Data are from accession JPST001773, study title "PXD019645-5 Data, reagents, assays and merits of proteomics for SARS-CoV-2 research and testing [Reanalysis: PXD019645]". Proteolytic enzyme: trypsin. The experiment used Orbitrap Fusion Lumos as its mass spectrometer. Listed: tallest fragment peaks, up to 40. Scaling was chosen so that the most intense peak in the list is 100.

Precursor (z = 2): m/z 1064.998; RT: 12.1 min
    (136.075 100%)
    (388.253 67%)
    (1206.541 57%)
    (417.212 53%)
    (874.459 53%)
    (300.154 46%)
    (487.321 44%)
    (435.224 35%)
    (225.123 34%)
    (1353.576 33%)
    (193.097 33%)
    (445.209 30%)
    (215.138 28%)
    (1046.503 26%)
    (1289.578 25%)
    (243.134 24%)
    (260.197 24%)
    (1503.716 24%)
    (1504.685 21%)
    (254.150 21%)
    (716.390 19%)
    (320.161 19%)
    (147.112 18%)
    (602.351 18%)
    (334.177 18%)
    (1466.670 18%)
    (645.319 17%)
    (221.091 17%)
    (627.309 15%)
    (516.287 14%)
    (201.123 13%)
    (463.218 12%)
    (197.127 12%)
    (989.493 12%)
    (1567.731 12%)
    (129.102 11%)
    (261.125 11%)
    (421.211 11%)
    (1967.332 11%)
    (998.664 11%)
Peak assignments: [(147.112, "y1"), (260.197, "y2"), (388.253, "y4"), (487.321, "y5"), (602.351, "y6"), (716.390, "y7"), (874.459, "y9"), (989.493, "y10"), (1046.503, "y11"), (1206.541, "y12"), (1353.576, "y13"), (1466.670, "y14"), (1567.731, "y15"), (243.134, "b2"), (300.154, "b3"), (463.218, "b4"), (129.102, "y1-H2O"), (1289.578, "y13-CH4SO"), (1503.716, "y15-CH4SO"), (225.123, "b2-H2O"), (445.209, "b4-H2O"), (645.319, "b6-H2O"), (215.138, "a2"), (435.224, "a4"), (193.097, "int. GY-CO"), (201.123, "int. VT"), (221.091, "int. GY"), (261.125, "int. LM[+15.9949]"), (320.161, "int. GYV"), (334.177, "int. LGY"), (421.211, "int. GYVT"), (136.075, "imm. Y")]
Hits:
1) ELGYVTLM[+15.9949]C[+57.0215]GDGTNDVGALK | 0.99
PTMs: oxidation on M8 and carbamidomethylation on C9
Calculated monoisotopic mass: 2127.9817 Da
Matched intensity: 85%
Precursor neutral mass: 2127.981 Da
Residues whose order the peaks leave open: E1-L2, G12-T13, G17-A18